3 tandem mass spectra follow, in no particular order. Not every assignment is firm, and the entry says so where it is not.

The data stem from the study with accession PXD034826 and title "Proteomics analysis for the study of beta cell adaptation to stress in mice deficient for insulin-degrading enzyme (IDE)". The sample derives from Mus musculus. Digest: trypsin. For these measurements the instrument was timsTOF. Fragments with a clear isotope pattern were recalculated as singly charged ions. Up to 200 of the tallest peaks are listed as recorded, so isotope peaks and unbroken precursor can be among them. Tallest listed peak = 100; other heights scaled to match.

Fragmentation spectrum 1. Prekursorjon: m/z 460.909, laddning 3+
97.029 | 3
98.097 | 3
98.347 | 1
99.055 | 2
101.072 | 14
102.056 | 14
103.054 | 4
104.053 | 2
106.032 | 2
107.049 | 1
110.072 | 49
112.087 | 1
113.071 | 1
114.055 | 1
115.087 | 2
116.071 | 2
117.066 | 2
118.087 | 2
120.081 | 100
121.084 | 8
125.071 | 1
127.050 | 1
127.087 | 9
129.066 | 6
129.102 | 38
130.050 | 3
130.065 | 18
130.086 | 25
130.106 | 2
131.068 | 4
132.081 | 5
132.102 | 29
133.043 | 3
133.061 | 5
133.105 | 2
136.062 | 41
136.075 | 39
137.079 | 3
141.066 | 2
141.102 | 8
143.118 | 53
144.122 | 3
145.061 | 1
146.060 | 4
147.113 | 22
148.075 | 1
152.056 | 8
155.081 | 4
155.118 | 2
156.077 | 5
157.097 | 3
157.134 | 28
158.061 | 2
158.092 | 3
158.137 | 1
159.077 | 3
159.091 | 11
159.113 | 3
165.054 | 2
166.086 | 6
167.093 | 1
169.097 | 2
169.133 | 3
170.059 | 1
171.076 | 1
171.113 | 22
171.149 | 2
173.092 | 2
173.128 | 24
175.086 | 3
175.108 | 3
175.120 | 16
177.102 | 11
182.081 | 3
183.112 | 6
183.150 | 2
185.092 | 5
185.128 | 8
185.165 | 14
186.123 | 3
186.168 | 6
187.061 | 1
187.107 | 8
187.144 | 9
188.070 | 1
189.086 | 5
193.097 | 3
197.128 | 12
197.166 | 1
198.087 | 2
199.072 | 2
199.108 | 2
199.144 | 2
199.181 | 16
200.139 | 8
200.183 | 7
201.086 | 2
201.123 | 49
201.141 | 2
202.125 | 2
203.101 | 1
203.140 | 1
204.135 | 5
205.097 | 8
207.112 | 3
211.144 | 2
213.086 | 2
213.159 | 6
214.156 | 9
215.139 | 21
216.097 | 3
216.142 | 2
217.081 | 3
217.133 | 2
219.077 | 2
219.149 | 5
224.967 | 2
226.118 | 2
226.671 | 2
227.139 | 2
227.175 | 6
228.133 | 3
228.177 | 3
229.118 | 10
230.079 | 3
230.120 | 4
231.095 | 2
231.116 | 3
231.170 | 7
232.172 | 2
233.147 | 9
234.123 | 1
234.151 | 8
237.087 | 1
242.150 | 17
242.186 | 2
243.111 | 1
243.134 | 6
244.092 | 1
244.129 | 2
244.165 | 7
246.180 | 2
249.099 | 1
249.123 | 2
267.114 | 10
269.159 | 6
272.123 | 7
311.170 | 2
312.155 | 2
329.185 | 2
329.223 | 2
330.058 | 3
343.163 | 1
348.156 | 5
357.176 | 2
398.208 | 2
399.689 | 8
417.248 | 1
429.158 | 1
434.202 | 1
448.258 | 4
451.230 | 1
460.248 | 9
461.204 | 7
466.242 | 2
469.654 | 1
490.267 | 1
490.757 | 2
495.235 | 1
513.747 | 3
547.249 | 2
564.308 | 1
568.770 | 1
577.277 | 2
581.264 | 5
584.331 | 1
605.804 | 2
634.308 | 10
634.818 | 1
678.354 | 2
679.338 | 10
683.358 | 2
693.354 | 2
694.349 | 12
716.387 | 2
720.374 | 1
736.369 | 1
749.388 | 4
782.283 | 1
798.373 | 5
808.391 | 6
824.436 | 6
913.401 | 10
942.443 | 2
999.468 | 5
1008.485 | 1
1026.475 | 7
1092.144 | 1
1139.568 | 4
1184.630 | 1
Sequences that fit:
1) LGALLDERDEHL 90%
Monoisotopic mass: 1379.7045 Da | Source protein: Golgin subfamily A member 4 (Golga4, Q91VW5)
Peak assignments:
immonium E: 102.056
immonium H: 110.072
immonium R-NH3: 112.087
y1: 132.102
y1 M+1: 133.105
a2: 143.118
a2 M+1: 144.122
b2: 171.113
a3: 214.156
b3: 242.150
y2: 269.159
y3: 398.208
y6++: 399.689
y8++: 513.747
y10++: 605.804
y11++: 634.308
y6: 798.373
y7: 913.401
y8-H2O: 1008.485
y8: 1026.475
y9: 1139.568

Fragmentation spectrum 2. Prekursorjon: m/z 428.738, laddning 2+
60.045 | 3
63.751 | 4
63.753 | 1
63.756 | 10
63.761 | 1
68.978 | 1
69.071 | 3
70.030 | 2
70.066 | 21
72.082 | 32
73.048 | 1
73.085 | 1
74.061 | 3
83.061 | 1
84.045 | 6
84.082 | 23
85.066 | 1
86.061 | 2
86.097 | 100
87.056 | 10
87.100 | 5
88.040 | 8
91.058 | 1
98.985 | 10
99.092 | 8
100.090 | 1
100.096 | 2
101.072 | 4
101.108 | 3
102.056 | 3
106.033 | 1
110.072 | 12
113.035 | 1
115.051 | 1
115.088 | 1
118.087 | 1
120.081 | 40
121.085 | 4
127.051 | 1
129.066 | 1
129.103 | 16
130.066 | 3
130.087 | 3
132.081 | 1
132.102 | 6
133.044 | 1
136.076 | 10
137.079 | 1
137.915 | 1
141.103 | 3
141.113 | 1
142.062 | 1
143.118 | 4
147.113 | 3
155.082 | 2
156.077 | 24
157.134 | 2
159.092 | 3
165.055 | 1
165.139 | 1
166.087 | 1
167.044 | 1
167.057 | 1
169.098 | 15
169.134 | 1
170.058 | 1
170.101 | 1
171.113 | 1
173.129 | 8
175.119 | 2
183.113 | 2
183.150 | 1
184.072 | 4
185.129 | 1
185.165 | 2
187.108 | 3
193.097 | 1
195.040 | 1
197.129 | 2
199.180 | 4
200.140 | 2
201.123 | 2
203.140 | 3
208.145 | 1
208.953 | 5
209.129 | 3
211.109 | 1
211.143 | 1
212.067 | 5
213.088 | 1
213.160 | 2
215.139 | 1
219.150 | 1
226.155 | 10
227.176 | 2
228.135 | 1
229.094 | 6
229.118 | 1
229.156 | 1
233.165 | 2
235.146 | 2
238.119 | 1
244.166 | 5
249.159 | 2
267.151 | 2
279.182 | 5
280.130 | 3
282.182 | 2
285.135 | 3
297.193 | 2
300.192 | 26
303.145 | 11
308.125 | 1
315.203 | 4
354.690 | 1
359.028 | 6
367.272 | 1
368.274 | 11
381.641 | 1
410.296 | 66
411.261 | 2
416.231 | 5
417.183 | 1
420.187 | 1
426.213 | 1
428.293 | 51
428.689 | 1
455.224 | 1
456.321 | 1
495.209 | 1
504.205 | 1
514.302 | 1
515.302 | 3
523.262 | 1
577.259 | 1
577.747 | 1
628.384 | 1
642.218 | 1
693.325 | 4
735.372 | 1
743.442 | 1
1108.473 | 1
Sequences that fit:
1) NNLVIFH 65%
Peak assignments:
immonium V: 72.082
immonium V M+1: 73.085
immonium L/I: 86.097
a1: 87.056
immonium L/I M+1: 87.100
immonium H: 110.072
immonium F: 120.081
immonium F M+1: 121.085
y1: 156.077
b2-NH3: 212.067
b2: 229.094
y2-H2O: 285.135
y2: 303.145
y3: 416.231
y4: 515.302
y5: 628.384

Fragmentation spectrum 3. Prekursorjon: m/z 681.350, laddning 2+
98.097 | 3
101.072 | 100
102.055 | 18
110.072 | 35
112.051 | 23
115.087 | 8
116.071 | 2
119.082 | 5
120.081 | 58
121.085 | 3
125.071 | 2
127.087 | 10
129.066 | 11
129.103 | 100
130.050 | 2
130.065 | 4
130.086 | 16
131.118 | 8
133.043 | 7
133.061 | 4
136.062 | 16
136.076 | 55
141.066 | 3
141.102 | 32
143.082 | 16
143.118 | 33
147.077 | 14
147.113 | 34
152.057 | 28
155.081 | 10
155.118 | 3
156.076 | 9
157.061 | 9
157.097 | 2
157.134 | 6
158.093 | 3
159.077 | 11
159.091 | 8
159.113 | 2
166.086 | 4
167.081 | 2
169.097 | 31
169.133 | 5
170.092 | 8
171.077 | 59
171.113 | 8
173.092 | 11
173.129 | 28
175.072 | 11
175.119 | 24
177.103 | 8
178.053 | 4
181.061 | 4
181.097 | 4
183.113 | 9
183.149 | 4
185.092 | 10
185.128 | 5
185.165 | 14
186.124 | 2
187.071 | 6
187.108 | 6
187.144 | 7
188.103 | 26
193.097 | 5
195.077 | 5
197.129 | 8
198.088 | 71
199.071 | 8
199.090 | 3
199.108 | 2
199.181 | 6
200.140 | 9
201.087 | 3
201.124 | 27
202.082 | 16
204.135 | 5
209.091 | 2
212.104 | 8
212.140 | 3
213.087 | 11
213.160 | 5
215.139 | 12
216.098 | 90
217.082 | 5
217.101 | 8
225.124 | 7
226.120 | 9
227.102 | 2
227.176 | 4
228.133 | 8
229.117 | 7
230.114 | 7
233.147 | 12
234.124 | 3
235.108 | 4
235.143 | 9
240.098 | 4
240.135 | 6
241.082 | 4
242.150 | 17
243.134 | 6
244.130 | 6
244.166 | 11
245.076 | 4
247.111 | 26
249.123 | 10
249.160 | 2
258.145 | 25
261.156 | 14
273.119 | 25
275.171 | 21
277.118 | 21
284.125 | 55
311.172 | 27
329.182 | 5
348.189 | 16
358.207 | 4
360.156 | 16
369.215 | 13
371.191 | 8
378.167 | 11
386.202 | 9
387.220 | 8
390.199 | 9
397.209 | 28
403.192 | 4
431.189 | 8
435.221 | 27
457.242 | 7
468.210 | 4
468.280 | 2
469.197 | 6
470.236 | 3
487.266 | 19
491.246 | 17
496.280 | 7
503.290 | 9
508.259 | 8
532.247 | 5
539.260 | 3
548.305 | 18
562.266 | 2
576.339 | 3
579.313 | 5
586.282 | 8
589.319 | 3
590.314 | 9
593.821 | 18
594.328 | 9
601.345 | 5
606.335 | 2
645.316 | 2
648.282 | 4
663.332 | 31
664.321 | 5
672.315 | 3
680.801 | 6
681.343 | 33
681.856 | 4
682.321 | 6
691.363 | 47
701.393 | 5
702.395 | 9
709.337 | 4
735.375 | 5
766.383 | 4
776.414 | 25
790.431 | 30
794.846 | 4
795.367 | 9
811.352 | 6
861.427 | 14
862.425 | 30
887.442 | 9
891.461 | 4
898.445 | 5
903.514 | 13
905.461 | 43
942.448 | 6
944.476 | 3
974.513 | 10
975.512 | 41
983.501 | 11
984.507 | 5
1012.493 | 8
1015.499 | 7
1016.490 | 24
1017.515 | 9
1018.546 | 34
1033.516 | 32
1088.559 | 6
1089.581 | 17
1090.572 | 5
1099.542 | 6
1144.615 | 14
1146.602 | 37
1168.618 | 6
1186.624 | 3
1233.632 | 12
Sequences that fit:
1) [+57.0215]-ASLQELDLSSNK 85%
Monoisotopic mass: 1360.6834 Da | Source protein: Ribonuclease inhibitor (Rnh1, Q91VI7)
Peak assignments:
a1: 101.072
immonium E: 102.055
b1: 129.066
y1-H2O: 129.103
y1-NH3: 130.086
y1: 147.113
a2: 188.103
b2-H2O: 198.088
b2-H2O M+1: 199.090
b2: 216.098
b2 M+1: 217.101
y2-NH3: 244.130
y2: 261.156
b3-H2O: 311.172
b3: 329.182
y3: 348.189
internal LQE: 371.191
y4: 435.221
b4: 457.242
y9-H2O++: 508.259
y5: 548.305
b5: 586.282
y6-H2O: 645.316
y6: 663.332
y7: 776.414
y8-H2O: 887.442
y8: 905.461
y9-H2O: 1015.499
y9-NH3: 1016.490
y9: 1033.516
y10: 1146.602
y11: 1233.632